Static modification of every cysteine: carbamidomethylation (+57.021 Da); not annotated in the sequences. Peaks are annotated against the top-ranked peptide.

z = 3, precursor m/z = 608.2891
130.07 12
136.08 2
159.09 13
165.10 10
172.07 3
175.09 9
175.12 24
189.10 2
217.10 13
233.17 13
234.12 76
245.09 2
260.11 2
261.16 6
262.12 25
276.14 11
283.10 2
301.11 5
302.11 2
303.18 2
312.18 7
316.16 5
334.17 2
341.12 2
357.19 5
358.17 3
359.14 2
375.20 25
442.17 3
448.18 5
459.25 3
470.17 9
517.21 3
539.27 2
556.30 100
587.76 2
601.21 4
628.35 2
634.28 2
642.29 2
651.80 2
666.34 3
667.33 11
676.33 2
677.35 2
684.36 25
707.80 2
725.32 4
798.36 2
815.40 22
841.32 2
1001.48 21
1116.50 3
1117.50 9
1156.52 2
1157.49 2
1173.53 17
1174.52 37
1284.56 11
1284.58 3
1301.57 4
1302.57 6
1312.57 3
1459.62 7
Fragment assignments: imm. W 159.09; y1 175.12; internal FL-28 233.17; a2 234.12; b2-17 245.09; internal MQ 260.11; internal FL 261.16; b2 262.12; internal FQ 276.14; internal QGD 301.11; internal DW 302.11; y2 312.18; y5-17(2+) 334.17; b3-18 357.19; b3-17 358.17; internal GDW 359.14; b3 375.20; internal FQGD 448.18; y3 459.25; y4-17 539.27; y4 556.30; y10-18(2+) 642.29; y5-17 667.33; y5 684.36; y6 815.40; y7 1001.48; y8 1116.50; y9 1173.53; y10-17 1284.56
Leading candidate: NFLFQGDWMQPFHR
Match probability: 0.99
Alternatives: none close
Chemical formula: C86H115N23O20S | Mass error: +2.5 ppm | Intensity explained: 72% | Backbone bonds with an ion: 11 of 13 | Protein match: Carboxypeptidase (SMACR_01911, A0A8S8ZX07) | Location: 438-451 | Measured neutral mass: 1821.845 Da | Residues the ladder does not order: N1-F2, F4-Q5

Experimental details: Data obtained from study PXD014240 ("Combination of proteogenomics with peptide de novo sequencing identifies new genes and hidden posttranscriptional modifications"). The material is from Sordaria macrospora. Conditions of this sample: strain: R19027 (wild type); genotype: wild type; genome: PRJNA391581; material: mycelium; time: 7 days; medium: BMM liquid medium; method: trypsin digestion, pH 8. Enzymatic digestion was performed using trypsin.